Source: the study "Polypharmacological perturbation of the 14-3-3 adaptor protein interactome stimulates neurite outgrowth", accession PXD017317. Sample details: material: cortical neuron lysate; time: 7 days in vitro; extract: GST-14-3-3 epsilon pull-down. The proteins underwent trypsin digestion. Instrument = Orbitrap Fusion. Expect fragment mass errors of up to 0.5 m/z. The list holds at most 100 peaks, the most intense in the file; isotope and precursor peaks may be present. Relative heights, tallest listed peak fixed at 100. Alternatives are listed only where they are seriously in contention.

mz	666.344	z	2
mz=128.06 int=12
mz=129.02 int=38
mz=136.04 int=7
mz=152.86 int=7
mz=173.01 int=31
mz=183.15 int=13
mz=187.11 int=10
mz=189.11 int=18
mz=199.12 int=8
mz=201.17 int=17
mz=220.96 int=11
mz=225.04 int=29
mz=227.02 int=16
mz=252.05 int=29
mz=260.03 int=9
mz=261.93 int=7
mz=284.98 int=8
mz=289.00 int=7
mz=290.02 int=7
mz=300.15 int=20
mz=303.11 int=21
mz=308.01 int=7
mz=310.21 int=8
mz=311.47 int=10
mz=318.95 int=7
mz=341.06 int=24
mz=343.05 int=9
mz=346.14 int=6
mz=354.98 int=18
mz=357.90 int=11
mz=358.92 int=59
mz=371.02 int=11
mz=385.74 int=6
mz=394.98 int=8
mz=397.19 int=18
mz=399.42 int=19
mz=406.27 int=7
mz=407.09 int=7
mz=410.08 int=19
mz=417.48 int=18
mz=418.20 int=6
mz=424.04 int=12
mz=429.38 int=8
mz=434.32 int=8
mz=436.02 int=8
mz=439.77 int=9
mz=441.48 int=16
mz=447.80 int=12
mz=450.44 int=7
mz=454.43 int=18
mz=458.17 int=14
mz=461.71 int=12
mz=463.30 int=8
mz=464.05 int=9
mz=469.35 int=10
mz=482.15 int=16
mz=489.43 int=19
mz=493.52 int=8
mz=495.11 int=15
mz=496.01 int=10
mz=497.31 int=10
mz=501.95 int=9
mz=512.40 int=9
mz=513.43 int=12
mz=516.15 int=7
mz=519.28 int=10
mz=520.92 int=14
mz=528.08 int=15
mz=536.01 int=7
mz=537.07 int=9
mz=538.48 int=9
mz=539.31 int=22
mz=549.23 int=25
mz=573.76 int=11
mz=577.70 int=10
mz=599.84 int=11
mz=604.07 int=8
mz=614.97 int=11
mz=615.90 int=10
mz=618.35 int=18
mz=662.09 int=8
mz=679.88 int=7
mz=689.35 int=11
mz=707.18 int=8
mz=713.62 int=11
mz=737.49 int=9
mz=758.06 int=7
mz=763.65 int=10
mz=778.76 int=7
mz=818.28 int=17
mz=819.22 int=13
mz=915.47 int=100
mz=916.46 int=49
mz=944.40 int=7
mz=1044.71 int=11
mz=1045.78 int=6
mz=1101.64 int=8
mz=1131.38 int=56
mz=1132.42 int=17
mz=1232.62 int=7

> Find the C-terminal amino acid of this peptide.
Arginine, R.

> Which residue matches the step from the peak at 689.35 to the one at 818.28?
The residue mass of glutamate (E) is 129.04, which matches the gap of 128.93.

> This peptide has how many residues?
It has 12 residues.

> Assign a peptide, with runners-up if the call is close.
* VTSEPEAVSEKR	confident

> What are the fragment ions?
173.01 (a2), 183.15 (b2-H2O), 201.17 (b2), 260.03 (a3), 303.11 (y2), 519.28 (y4), 618.35 (y5), 689.35 (y6), 818.28 (y7), 915.47 (y8), 916.46 (y8 iso1), 1044.71 (y9), 1045.78 (y9 iso1), 1131.38 (y10), 1132.42 (y10 iso1), 1232.62 (y11)

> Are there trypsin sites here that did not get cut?
1 altogether: after K11.

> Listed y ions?
y2, y4, y5, y6, y7, y8, y9, y10 and y11.

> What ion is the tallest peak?
The peak at m/z 915.47 is assigned to y8, which represents the last 8 residues (PEAVSEKR), charge 1+.